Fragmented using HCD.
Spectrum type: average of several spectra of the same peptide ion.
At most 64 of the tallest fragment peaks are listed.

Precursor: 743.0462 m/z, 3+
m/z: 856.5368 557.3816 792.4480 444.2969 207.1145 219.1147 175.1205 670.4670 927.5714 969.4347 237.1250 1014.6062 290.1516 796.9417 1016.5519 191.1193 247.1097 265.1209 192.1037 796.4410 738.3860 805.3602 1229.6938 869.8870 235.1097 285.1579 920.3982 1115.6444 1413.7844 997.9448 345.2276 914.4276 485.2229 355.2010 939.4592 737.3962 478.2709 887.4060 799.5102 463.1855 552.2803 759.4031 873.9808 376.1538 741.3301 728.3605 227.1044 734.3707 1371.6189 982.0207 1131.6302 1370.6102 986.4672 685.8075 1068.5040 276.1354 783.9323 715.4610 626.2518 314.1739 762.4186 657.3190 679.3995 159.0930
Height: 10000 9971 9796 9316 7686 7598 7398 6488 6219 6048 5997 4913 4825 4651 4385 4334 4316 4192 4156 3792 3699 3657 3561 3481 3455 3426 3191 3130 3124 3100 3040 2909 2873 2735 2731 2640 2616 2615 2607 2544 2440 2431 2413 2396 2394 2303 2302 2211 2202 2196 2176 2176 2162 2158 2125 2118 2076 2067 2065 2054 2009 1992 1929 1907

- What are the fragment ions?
  - 175.1205: y1
- 345.2276: y3
- 444.2969: y4
- 557.3816: y5
- 670.4670: y6
- 799.5102: y7
- 856.5368: y8
- 927.5714: y9
- 1014.6062: y10
- 1115.6444: y11
- 1229.6938: y12
- 679.3995: y13++
- 792.4480: y15++
- 873.9808: y16++
- 982.0207: y18++
- 265.1209: b2
- 1371.6189: b12
- 783.9323: y15-NH3++
- 247.1097: b2-H2O
- 376.1538: b3-H2O
- 463.1855: b4-H2O
- 626.2518: b5-H2O
- 237.1250: a2
- 227.1044: internal-PE
- 355.2010: internal-PEK
- 657.3190: internal-PEKNTS

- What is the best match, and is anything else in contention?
  YTESYPEKNTSAGELIVVAR (0.99)

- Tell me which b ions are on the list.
  b2 and b12.

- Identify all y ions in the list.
  y1, y3, y4, y5, y6, y7, y8, y9, y10, y11, y12, y13, y15, y16 and y18.

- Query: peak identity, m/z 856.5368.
  It is y8 at m/z 856.5368: the last 8 residues (GELIVVAR), charge 1+.